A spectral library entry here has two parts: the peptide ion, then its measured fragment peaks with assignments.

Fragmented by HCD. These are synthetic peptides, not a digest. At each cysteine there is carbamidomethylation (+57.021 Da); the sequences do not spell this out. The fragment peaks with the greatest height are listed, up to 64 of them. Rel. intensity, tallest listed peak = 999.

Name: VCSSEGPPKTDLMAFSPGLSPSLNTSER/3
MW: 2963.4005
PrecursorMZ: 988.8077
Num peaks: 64
120.081 55 F immonium
155.082 43 internal GP
175.119 26 y1
240.171 32
242.114 40 internal SPG
260.106 63 b2
268.165 47 internal PGL
327.203 56 internal PKT
337.186 46
347.138 26 b3
355.197 129 internal SPGL
442.230 41 internal PKTD
452.229 78 y8^2+
464.145 25 internal CSSE
492.242 28 y4
495.746 54 y9^2+
563.212 31 b5
606.283 42 y5
620.235 31 b6
620.318 39 y12-H2O^2+
629.325 999 y12^2+
663.828 37
672.841 228 y13^2+
687.807 66
701.821 43 b13^2+
728.331 25 b14-H2O^2+
737.338 106 b14^2+
761.338 35
780.857 39
783.410 25
795.851 25
796.876 49
806.399 31 y7
810.874 66 b15^2+
832.380 23
840.428 31
845.384 78 b16-H2O^2+
854.383 124 b16^2+
903.453 639 y8
911.469 33
931.428 31 b18^2+
976.801 49
982.808 73 p-H2O^3+
990.485 460 y9
1001.517 33
1022.979 25 b20-NH3^2+
1031.483 50 b20^2+
1058.532 42
1088.544 55
1103.569 71 y10
1110.521 27
1145.565 50
1160.592 127 y11
1173.091 33 y22^2+
1201.605 29 y23^2+
1257.643 719 y12
1344.674 158 y13
1353.160 34 y26^2+
1402.635 37 b13
1473.671 66 b14
1491.746 44 y14
1620.742 65 b15
1689.758 28 b16-H2O
1707.772 153 b16
Confidence: 0.99

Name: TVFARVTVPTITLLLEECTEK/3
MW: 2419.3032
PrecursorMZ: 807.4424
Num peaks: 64
120.081 197 F immonium
129.102 162 y1-H2O
136.076 111
147.113 94 y1
147.424 81
173.129 161 a2
175.119 135
199.180 73 internal LL-CO
201.124 151 b2
215.139 117 internal TI
227.175 134 internal LL
235.144 79
243.116 82
395.230 332
407.266 88
413.240 71 internal PTIT
527.804 85 b10-H2O^2+
537.234 139 y4
582.362 72
584.346 124 b11-H2O^2+
625.866 93
634.872 601 b12-H2O^2+
643.878 441 b12^2+
666.278 275 y5
682.408 139
691.414 392 b13-H2O^2+
699.458 72
700.423 81 b13^2+
722.364 68
757.461 109
765.942 81
775.446 137 b7
779.430 116
795.319 627 y6
801.099 95
801.766 148 p-NH3^3+
802.437 69
813.518 79
830.485 141
874.513 867 b8
884.561 73
890.390 89 y7-H2O
899.504 67
907.537 107
908.404 999 y7
915.527 95
924.559 138
939.468 71
1003.495 69
1021.486 635 y8
1031.594 92
1054.597 106 b10-H2O
1072.614 183 b10
1076.067 94
1079.574 97
1087.104 96
1111.104 101
1125.573 126
1134.573 147 y9
1144.674 70
1185.693 101 b11
1235.614 209 y10
1268.736 112 b12-H2O
1286.742 88 b12
Confidence: 0.99

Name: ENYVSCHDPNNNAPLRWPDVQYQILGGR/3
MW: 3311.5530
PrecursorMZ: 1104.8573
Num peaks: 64
136.076 26 Y immonium
147.428 29
175.118 33 y1
178.209 29
244.092 68 b2
361.151 25
389.145 28 b3-H2O
407.156 117 b3
506.224 57 b4
593.256 23 b5
710.350 81
794.926 33
854.435 23
890.348 64 b7
899.492 120 y15^2+
907.443 33
935.007 39 y16^2+
935.512 57 y16^2+ isotope
936.455 103
969.476 106 y25^3+
987.359 37 b8-H2O
987.478 23
992.032 27 y17^2+
1005.372 315 b8
1018.156 25
1023.830 84 y26^3+
1024.167 180 y26^3+ isotope
1033.583 172 y9
1034.457 49 b17^2+
1037.498 51
1049.550 26
1056.511 24
1057.173 31
1060.506 23
1061.849 82 y27^3+
1065.501 29
1074.522 26
1083.493 42
1086.182 23
1090.180 28
1092.839 22
1093.174 71
1093.514 229
1096.013 76
1096.533 93
1098.855 999 p-H2O^3+
1131.486 39 b19-H2O^2+
1140.494 171 b19^2+
1146.080 25 y20-NH3^2+
1154.601 850 y20^2+
1172.595 49
1190.040 29 b20^2+
1212.115 180 y21^2+
1245.659 59 y11
1254.072 27 b21^2+
1280.647 103 y22^2+
1281.147 183 y22^2+ isotope
1360.658 63 y23^2+
1404.176 184 y24^2+
1453.719 53 y25^2+
1456.150 24 b24^2+
1456.677 23
1499.747 51
1515.589 42 b13
Confidence: 0.99